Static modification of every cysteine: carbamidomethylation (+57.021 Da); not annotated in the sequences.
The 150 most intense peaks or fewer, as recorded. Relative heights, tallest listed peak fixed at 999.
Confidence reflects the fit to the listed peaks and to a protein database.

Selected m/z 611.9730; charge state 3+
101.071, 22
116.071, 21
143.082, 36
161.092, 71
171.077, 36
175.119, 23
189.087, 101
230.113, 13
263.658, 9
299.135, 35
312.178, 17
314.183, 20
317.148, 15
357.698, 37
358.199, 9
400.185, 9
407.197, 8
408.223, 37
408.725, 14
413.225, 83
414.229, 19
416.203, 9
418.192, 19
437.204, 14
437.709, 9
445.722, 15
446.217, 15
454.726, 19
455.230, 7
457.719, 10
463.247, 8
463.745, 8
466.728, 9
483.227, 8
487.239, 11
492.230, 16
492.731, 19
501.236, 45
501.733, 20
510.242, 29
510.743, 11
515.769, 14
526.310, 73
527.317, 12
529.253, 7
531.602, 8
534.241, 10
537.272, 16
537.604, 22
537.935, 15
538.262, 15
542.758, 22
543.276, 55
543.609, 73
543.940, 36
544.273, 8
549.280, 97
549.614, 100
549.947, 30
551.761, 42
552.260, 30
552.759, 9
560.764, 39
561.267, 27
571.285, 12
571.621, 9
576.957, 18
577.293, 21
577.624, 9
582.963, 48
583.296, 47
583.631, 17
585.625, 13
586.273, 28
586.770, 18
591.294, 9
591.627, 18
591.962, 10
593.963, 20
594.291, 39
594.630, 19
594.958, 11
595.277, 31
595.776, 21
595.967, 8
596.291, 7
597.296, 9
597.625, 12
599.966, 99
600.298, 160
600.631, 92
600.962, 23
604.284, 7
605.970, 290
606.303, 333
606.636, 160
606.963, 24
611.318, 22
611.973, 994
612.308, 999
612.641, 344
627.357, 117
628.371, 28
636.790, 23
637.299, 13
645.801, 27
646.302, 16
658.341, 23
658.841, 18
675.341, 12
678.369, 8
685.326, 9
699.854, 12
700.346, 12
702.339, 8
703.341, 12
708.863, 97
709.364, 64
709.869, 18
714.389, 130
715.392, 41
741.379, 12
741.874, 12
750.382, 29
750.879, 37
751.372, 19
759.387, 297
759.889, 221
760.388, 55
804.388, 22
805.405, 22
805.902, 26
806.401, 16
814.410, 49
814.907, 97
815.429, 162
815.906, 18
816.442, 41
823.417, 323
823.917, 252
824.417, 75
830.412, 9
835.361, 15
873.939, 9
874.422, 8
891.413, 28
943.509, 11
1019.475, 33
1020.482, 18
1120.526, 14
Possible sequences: {"STQTTRESQTSTLTHR": 0.99}
Theoretical neutral mass: 1832.8977 Da | Error: -0.3 ppm | Matched intensity: 80% | Bonds covered: 15 of 15 | Measured neutral mass: 1832.897 Da | Residues whose order the peaks leave open: none
Explained peaks:
| m/z | ion |
|---|---|
| 101.071 | immonium Q |
| 161.092 | a(2) |
| 171.077 | b(2)-18 |
| 175.119 | y(1) |
| 189.087 | b(2) |
| 230.113 | int. TQ |
| 263.658 | y(4)^2 |
| 299.135 | b(3)-18 |
| 312.178 | y(2) |
| 314.183 | y(5)^2 |
| 317.148 | b(3) |
| 357.698 | y(6)^2 |
| 358.199 | y(6)^2+i |
| 400.185 | b(4)-18 |
| 408.223 | y(7)^2 |
| 408.725 | y(7)^2+i |
| 413.225 | y(3) |
| 414.229 | y(3)+i |
| 418.192 | b(4) |
| 437.204 | b(8)-18^2 |
| 437.709 | b(8)-18^2+i |
| 463.247 | y(8)-18^2 |
| 463.745 | y(8)-18^2+i |
| 501.236 | b(5)-18 |
| 510.242 | b(9)^2 |
| 510.743 | b(9)^2+i |
| 515.769 | y(9)^2 |
| 526.310 | y(4) |
| 527.317 | y(4)+i |
| 549.280 | y(14)^3 |
| 549.614 | y(14)^3+i |
| 549.947 | y(14)^3+2i |
| 551.761 | b(10)-18^2 |
| 552.260 | b(10)-18^2+i |
| 552.759 | b(10)-18^2+2i |
| 560.764 | b(10)^2 |
| 561.267 | b(10)^2+i |
| 571.285 | y(10)-18^2 |
| 582.963 | y(15)^3 |
| 583.296 | y(15)^3+i |
| 583.631 | y(15)^3+2i |
| 595.277 | b(11)-18^2 |
| 595.776 | b(11)-18^2+i |
| 604.284 | b(11)^2 |
| 605.970 | parent-18^3 |
| 606.303 | parent-18^3+i |
| 606.636 | parent-18^3+2i |
| 611.973 | parent^3 |
| 612.308 | parent^3+i |
| 612.641 | parent^3+2i |
| 627.357 | y(5) |
| 645.801 | b(12)-18^2 |
| 646.302 | b(12)-18^2+i |
| 658.341 | y(11)^2 |
| 658.841 | y(11)^2+i |
| 675.341 | b(6) |
| 699.854 | y(12)-18^2 |
| 700.346 | y(12)-17^2 |
| 702.339 | b(13)-18^2 |
| 708.863 | y(12)^2 |
| 709.364 | y(12)^2+i |
| 709.869 | y(12)^2+2i |
| 714.389 | y(6) |
| 715.392 | y(6)+i |
| 750.382 | y(13)-18^2 |
| 750.879 | y(13)-17^2 |
| 759.387 | y(13)^2 |
| 759.889 | y(13)^2+i |
| 760.388 | y(13)^2+2i |
| 804.388 | b(7) |
| 814.410 | y(14)-18^2 |
| 814.907 | y(14)-17^2 |
| 823.417 | y(14)^2 |
| 823.917 | y(14)^2+i |
| 824.417 | y(14)^2+2i |
| 873.939 | y(15)^2 |
| 891.413 | b(8) |
| 1019.475 | b(9) |
| 1020.482 | b(9)+i |
| 1120.526 | b(10) |

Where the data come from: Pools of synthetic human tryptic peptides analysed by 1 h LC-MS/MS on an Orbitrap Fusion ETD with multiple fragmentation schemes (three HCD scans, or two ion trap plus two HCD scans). Recorded for this sample: run type: standard. Spectra were acquired by HCD fragmentation. Material: synthetic peptides.